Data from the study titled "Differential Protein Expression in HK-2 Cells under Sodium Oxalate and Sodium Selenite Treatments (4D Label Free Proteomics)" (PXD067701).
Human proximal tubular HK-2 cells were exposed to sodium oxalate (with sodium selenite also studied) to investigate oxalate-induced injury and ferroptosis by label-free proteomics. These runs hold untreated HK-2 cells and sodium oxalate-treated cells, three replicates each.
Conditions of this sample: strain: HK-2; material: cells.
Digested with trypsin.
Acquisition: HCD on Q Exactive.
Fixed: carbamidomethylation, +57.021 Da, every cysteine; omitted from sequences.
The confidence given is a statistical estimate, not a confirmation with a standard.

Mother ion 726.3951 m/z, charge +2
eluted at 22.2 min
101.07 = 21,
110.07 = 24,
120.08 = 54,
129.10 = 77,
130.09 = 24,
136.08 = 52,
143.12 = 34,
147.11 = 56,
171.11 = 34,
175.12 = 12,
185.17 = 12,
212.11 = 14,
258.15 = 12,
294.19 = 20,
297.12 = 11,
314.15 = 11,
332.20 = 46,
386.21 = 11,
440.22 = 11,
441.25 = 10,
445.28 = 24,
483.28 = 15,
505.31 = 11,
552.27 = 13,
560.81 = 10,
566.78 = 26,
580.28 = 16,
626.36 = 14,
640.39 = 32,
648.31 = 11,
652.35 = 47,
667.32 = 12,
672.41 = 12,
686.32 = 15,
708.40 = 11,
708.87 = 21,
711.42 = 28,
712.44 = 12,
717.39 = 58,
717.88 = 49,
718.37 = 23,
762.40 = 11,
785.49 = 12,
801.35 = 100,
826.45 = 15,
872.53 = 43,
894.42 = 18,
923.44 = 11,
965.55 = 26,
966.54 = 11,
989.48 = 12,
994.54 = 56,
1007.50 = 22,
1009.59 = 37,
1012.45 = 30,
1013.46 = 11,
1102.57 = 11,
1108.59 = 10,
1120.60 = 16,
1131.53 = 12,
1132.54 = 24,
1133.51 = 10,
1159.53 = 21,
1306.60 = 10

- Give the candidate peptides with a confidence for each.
  EANQHSLNILGQK
Reliability: 0.99
Other contenders: -

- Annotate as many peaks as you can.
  {"y1-18": 129.10, "precursor-18^2": 717.39, "y1": 147.11, "precursor-17^2": 717.88, "y3": 332.20, "y8": 872.53, "y9": 1009.59, "y1-17": 130.09, "y4": 445.28, "imm. H": 110.07, "b9": 1007.50, "imm. Q": 101.07, "b8": 894.42, "b10": 1120.60, "y11^2": 626.36, "b9-18": 989.48, "y6": 672.41, "y2-17": 258.15, "y7": 785.49, "b10-18": 1102.57, "int ANQ": 314.15, "y9^2": 505.31, "y10-17^2": 560.81}